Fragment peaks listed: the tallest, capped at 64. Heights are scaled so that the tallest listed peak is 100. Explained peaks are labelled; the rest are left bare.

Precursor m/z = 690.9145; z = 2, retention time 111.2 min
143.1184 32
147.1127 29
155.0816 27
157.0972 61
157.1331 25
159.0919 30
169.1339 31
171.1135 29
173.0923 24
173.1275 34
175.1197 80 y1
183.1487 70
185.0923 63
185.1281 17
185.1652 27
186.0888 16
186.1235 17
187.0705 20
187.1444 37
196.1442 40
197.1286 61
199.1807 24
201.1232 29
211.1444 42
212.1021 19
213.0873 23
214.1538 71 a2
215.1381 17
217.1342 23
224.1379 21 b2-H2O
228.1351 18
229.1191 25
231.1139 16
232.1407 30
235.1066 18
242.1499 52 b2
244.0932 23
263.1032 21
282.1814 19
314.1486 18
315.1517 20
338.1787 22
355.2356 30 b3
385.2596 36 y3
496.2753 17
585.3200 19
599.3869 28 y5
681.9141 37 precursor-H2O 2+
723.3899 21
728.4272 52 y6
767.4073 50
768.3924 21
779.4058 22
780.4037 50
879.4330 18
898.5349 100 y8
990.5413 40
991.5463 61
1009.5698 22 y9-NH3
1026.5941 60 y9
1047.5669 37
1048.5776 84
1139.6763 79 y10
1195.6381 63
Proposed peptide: QLLQGIETLPLR
Probability correct: 99%
Alternatives: none close
Calculated monoisotopic mass: 1379.8136 Da
Bond coverage: 7 of 11
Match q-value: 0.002
From protein: O-Acetylhomoserine sulfhydrylase (metY, Q1LPA6)
Position in protein: 298-309
Taxon: Cupriavidus metallidurans
Precursor neutral mass: 1379.814 Da

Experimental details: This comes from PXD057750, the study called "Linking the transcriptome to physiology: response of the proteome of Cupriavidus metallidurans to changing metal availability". Sample source (organism): Cupriavidus metallidurans CH34. Conditions of this sample: medium: Tris-buffered mineral salt medium with sodium gluconate. Proteolysis: trypsin. These are HCD spectra acquired on Orbitrap Exploris 480.